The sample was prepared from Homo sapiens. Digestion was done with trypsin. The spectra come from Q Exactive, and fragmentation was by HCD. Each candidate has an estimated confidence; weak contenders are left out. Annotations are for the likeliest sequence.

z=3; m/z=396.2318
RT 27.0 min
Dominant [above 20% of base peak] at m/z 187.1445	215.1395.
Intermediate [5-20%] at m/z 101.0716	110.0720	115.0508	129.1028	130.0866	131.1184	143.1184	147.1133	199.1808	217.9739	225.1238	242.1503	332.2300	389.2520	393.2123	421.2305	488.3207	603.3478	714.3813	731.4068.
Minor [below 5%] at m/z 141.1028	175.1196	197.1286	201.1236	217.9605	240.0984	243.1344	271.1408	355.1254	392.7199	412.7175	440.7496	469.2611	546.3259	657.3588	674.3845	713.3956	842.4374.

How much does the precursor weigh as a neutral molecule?
By the relation M = (m/z − 1.00728) × 3, M is 1185.674 Da.

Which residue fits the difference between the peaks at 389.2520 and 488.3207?
Measured gap 99.0687 versus residue mass 99.0684: a match to valine (V).

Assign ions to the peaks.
{"147.11": "y1", "389.25": "y2", "488.32": "y3", "603.35": "y4", "731.41": "y5", "215.14": "b2", "129.10": "y1-H2O", "130.09": "y1-NH3", "713.40": "y5-H2O", "714.38": "y5-NH3", "842.44": "y6-NH3", "421.23": "y6-H2O^2", "197.13": "b2-H2O", "187.14": "a2", "242.15": "LQ internal", "101.07": "imm Q"}

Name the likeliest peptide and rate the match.
- TLLQQDVK(gg)K - firm, 99%

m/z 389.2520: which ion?
Peak at m/z 389.2520, assigned y2: the last 2 residues (KK), charge 1+.

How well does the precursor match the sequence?
Compared with the calculated m/z (396.2312), the error amounts to +1.5 ppm.

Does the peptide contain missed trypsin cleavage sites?
No missed cleavages.